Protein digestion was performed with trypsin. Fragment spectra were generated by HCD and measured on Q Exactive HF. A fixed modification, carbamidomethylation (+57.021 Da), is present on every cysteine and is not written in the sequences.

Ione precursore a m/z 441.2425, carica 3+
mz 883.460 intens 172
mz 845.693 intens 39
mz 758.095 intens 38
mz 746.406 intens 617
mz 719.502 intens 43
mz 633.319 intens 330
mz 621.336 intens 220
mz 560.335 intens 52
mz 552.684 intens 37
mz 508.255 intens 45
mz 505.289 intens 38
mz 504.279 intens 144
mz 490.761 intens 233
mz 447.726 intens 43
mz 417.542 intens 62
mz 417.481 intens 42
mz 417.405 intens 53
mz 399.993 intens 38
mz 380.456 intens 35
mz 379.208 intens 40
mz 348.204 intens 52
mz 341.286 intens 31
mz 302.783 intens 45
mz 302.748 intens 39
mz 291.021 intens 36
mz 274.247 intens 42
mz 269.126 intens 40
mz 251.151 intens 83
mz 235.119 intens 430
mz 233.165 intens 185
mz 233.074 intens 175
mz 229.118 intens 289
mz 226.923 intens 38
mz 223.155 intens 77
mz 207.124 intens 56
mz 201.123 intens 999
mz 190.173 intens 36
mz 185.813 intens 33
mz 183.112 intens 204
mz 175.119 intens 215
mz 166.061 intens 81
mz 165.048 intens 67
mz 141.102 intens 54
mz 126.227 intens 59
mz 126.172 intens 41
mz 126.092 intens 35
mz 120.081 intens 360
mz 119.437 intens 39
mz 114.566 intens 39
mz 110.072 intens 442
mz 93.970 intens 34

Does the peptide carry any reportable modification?
No modification to report.

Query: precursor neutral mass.
The expression (m/z − 1.00728) × 3 evaluates to 1320.706 Da.

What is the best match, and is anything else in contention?
- DLLPHLESLER (prob. 99%)

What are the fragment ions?
201.123: a2 | 746.406: y6 | 110.072: immonium H | 235.119: PH internal | 633.319: y5 | 229.118: b2 | 490.761: y8^2+ | 175.119: y1 | 883.460: y7 | 504.279: y4 | 251.151: HL internal | 223.155: HL-CO internal | 207.124: PH-CO internal | 348.204: LPH internal

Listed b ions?
b2.